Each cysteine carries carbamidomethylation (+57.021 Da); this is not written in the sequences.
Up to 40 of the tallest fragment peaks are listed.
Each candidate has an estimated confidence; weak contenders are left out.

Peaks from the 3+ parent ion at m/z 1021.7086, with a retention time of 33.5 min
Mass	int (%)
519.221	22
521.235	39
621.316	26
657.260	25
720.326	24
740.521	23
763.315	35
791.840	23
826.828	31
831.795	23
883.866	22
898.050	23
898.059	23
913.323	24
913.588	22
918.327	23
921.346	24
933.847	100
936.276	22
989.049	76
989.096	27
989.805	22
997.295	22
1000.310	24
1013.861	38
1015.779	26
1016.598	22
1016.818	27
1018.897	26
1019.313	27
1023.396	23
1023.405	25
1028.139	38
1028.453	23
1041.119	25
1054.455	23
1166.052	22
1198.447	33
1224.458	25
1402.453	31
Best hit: APYQENDGYCPDLELS[Phospho]DS[Phospho]EAESDGNK
How sure: 25%
Alternatives: APYQENDGYCPDLELS[Phospho]DSEAES[Phospho]DGNK, 20%; APYQENDGYCPDLELSDS[Phospho]EAES[Phospho]DGNK, 10%
Fragment assignments, taking the likeliest candidate:
720.326 → y7
1198.447 → b10
657.260 → y12-H3PO4++
989.049 → precursor-H3PO4+++

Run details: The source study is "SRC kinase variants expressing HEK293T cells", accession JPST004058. Sample: Homo sapiens. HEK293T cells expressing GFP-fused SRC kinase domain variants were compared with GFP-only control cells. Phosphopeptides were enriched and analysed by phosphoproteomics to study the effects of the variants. Conditions of this sample: strain: HEK293T; material: cell lysate; extract: TiO2 phosphopeptide enrichment; genotype: GFP only (control). The peptides result from digestion with trypsin.